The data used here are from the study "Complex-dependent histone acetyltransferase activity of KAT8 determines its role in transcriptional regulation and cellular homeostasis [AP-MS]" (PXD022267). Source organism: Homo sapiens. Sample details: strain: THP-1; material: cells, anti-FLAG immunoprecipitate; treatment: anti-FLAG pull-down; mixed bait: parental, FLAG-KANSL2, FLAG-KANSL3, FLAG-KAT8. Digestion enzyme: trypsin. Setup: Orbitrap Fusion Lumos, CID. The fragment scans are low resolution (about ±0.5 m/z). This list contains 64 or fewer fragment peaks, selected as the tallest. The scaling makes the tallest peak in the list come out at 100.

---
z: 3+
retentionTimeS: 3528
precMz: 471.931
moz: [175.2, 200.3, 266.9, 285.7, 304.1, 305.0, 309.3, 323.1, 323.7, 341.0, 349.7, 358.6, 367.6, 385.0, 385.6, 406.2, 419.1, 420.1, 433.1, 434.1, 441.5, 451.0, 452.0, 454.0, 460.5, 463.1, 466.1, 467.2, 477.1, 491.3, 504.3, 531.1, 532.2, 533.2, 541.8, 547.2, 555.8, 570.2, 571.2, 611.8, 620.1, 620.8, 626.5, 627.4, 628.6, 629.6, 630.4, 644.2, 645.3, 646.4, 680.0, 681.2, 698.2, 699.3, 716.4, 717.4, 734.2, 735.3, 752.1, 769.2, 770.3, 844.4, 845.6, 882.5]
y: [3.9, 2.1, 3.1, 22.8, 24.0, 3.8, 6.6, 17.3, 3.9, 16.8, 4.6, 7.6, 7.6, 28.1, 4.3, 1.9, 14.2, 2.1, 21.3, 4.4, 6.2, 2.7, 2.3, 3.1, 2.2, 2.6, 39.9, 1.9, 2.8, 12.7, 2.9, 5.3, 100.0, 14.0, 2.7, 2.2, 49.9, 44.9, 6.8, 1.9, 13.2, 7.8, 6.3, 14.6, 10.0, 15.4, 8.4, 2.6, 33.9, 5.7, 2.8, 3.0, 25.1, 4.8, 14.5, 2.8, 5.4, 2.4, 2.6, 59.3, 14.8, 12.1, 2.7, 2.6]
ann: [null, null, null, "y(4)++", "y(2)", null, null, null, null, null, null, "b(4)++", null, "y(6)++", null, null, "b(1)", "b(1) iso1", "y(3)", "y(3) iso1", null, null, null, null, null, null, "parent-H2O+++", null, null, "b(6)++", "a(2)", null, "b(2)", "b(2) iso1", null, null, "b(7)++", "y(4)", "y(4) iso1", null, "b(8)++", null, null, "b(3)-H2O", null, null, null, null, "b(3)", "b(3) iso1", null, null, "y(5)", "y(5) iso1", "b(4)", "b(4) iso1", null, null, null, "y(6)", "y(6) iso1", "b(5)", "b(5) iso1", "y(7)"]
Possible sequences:
1. (tmtpro)-NLIAQHEER, secure, 99%
Monoisotopic mass: 1412.7697 Da
Explained intensity: 77%
Bond coverage: 8 of 8
Protein match: Serine/threonine-protein kinase 38 (STK38, Q15208)
Protein positions: 33-41
Termini: one end was not made by the enzyme